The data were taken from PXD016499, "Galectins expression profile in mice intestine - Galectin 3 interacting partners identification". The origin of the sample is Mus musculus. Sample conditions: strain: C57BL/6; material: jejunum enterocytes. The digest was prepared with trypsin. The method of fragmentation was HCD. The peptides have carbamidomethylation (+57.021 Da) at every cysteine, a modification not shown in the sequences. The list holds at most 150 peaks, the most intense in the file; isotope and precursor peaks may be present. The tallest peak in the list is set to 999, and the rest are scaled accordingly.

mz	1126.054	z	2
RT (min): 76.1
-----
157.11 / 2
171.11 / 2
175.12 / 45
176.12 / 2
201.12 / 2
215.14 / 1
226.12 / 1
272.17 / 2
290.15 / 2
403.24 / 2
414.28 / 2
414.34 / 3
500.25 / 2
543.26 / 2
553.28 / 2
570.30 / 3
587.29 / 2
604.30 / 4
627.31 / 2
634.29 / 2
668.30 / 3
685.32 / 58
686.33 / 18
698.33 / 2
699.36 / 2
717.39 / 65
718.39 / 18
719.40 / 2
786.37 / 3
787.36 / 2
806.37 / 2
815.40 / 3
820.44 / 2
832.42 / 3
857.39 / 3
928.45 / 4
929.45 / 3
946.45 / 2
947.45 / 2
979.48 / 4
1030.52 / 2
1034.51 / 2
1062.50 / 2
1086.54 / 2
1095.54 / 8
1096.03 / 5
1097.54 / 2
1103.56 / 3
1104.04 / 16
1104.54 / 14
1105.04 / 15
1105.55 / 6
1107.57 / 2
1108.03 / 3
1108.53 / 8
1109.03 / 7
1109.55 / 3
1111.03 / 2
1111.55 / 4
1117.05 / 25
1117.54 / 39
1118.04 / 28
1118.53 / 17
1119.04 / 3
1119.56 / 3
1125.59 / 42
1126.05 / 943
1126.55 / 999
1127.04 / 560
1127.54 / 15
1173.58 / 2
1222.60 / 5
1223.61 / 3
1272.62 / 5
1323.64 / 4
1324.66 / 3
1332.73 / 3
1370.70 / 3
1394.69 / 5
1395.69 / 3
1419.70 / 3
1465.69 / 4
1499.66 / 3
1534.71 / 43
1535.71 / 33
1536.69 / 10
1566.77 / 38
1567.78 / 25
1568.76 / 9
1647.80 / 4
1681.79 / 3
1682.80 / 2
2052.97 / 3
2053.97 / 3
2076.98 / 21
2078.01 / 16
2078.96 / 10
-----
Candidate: [Acetyl]-RGTGGVDTAATGSVFDISNLDR [85%]
Modifications: acetylation on the N-terminus; Elemental formula: C93H151N29O36; Intensity explained: 93%; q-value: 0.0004; Protein match: Creatine kinase U-type, mitochondrial (Ckmt1, P30275); Position in protein: 354-375; Protein's organism: Mus musculus; Precursor neutral mass: 2250.093 Da; Order not shown by the fragments: G2-V6, S18-N19
Peak assignments:
  157.11 y1-H2O
  175.12 y1
  176.12 y1 isotope
  201.12 internal IS
  290.15 y2
  403.24 y3
  500.25 y4-NH3
  553.28 b6-NH3
  570.30 b6
  587.29 b13 2+
  604.30 y5
  668.30 b7-NH3
  685.32 b7
  686.33 b7 isotope
  717.39 y6
  718.39 y6 isotope
  719.40 y6 2nd isotope
  786.37 b8
  815.40 y7-NH3
  832.42 y7
  928.45 b10
  929.45 b10 isotope
  979.48 y8
  1086.54 b12
  1117.05 p-H2O 2+
  1117.54 p-NH3 2+
  1118.04 p-NH3 2+ isotope
  1118.53 p-NH3 2+ 2nd isotope
  1119.04 p-NH3 2+ 3rd isotope
  1126.05 p 2+
  1126.55 p 2+ isotope
  1127.04 p 2+ 2nd isotope
  1127.54 p 2+ 3rd isotope
  1222.60 y11
  1223.61 y11 isotope
  1272.62 b14
  1323.64 y12
  1394.69 y13
  1395.69 y13 isotope
  1419.70 b15
  1534.71 b16
  1535.71 b16 isotope
  1566.77 y15
  1567.78 y15 isotope
  1647.80 b17
  1681.79 y16
  1682.80 y16 isotope
  2052.97 y21
  2053.97 y21 isotope
  2076.98 b21